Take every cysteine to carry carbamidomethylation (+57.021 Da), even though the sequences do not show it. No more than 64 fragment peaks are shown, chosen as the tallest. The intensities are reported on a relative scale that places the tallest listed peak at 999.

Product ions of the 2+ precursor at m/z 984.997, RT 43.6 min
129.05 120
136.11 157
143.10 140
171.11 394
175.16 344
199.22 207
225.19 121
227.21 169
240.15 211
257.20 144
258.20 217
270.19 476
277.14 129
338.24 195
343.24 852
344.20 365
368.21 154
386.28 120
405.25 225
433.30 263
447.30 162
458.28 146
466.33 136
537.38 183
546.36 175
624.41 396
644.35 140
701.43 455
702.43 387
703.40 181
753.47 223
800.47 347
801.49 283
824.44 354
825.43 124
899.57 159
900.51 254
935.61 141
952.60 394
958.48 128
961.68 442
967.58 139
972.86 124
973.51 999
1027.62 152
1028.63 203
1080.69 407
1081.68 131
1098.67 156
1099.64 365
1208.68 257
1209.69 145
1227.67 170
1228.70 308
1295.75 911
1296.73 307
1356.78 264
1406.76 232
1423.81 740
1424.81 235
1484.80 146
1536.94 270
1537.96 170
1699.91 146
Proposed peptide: AVVYLQSQQQAESAQYR (confident, 99%)
PTMs: none
Matched intensity: 48%
Cleavages seen: 15 of 16
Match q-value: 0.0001
From protein: C3H1-type domain-containing protein (TGME49_247450, A0A125YQ84)
Measured neutral mass: 1967.979 Da
Stretches of unproven order: A1-V2
Fragment assignments: 1295.75 = y11, 1423.81 = y12, 270.19 = b3, 1080.69 = y9, 624.41 = y5, 952.60 = y8, 171.11 = b2, 824.44 = y7, 175.16 = y1, 1296.73 = y11 13C, 1536.94 = y13, 433.30 = b4, 1208.68 = y10, 1424.81 = y12 13C, 1406.76 = y12-17, 405.25 = a4, 753.47 = y6, 338.24 = y2, 537.38 = y4, 546.36 = b5, 1537.96 = y13 13C, 136.11 = immonium Y, 1699.91 = y14, 1209.69 = y10 13C, 935.61 = y8-17, 143.10 = a2, 466.33 = y3, 1081.68 = y9 13C, 825.43 = y7 13C

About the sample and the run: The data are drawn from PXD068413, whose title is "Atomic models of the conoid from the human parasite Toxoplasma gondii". Sample source (organism): Toxoplasma gondii. Proteins were cut into peptides with trypsin. Data were collected on Orbitrap Eclipse. Fragment tolerance: 0.5 m/z.